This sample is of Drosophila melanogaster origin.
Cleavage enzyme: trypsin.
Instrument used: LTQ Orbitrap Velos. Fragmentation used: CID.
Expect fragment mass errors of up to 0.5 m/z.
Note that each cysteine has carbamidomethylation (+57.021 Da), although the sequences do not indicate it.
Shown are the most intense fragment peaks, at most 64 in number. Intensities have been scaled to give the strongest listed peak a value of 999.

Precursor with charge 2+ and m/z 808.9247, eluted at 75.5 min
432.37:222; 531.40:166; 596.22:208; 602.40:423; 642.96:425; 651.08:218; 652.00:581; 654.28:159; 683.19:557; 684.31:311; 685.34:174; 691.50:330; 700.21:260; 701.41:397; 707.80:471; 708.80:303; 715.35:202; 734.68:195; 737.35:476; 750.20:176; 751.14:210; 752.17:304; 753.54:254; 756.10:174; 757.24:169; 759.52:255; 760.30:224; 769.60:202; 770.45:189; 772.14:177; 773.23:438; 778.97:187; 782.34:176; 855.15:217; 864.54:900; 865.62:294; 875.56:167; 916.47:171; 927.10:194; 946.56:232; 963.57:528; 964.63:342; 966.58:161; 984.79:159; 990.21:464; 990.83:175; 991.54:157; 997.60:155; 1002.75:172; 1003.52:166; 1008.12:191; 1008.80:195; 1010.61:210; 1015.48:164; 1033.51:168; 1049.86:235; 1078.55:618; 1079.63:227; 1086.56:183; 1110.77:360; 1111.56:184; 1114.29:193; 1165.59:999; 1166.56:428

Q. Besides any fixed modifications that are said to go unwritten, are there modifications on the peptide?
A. No, none.

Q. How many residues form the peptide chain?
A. Its length is 15 residues.

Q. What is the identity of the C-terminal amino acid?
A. Arginine (R).

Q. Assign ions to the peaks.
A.
432.37 y4
531.40 y5
602.40 y6
701.41 y7
864.54 y8
963.57 y9
1078.55 y10
1165.59 y11
652.00 y12²⁺
654.28 b6
916.47 b8
1015.48 b9
1086.56 b10
946.56 y9-NH3
865.62 y8 13C
964.63 y9 13C
1079.63 y10 13C
1166.56 y11 13C

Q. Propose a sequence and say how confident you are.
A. LSNHSDVYVAVISGR (0.99)